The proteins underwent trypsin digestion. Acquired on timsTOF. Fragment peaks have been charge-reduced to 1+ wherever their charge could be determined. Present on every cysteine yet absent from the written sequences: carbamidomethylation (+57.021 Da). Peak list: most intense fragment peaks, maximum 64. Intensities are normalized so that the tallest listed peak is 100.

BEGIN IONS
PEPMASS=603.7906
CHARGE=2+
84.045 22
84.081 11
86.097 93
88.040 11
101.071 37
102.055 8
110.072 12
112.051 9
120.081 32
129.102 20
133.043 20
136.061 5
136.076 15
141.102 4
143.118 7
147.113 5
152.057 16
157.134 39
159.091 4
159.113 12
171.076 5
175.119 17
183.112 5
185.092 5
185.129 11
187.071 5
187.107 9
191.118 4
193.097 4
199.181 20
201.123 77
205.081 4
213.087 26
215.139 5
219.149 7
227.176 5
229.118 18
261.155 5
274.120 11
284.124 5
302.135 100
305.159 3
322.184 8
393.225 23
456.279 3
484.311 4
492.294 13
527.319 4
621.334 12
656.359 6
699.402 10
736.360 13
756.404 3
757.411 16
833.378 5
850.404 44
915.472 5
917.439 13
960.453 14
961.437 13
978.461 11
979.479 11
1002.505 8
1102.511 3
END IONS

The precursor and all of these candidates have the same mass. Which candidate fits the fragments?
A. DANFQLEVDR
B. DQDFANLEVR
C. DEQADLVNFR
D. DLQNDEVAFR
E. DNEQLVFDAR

Result: D, DLQNDEVAFR.

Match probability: 99%
Annotated peaks: 84.05 = E-H2O immonium | 86.10 = L/I immonium | 88.04 = a1 | 101.07 = Q immonium | 102.06 = E immonium | 120.08 = F immonium | 175.12 = y1 | 201.12 = a2 | 229.12 = b2 | 305.16 = y2-NH3 | 322.18 = y2 | 393.23 = y3 | 492.29 = y4 | 621.33 = y5 | 736.36 = y6 | 833.38 = y7-NH3 | 850.40 = y7 | 960.45 = y8-H2O | 961.44 = y8-NH3 | 978.46 = y8